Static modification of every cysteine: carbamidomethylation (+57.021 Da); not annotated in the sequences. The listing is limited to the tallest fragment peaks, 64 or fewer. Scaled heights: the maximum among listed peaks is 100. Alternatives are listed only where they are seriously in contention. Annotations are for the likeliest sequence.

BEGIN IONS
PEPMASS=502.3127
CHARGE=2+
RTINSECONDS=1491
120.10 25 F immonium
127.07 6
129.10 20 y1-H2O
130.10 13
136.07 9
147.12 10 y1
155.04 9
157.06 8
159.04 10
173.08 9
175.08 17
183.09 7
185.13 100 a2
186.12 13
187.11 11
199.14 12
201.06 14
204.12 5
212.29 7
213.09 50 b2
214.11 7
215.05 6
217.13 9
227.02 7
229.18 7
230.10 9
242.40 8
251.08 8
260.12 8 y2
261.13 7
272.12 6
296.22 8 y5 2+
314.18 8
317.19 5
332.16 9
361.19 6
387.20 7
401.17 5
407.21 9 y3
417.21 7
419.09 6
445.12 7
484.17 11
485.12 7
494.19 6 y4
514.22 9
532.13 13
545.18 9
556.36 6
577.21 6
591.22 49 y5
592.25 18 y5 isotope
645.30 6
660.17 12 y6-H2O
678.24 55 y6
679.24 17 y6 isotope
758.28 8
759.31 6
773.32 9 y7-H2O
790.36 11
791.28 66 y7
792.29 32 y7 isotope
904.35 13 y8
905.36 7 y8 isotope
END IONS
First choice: VLISPSFLK, probability 0.99
Calculated monoisotopic mass: 1002.6114 Da; Backbone bonds with an ion: 8 of 8; Precursor neutral mass: 1002.611 Da

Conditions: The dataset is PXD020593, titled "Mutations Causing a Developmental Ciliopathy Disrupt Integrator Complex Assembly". The study covers Drosophila melanogaster and Homo sapiens. Recorded for this sample: strain: S2. Enzymatic digestion was performed using trypsin. Which instrument? Orbitrap Fusion. Fragment tolerance: 0.5 m/z.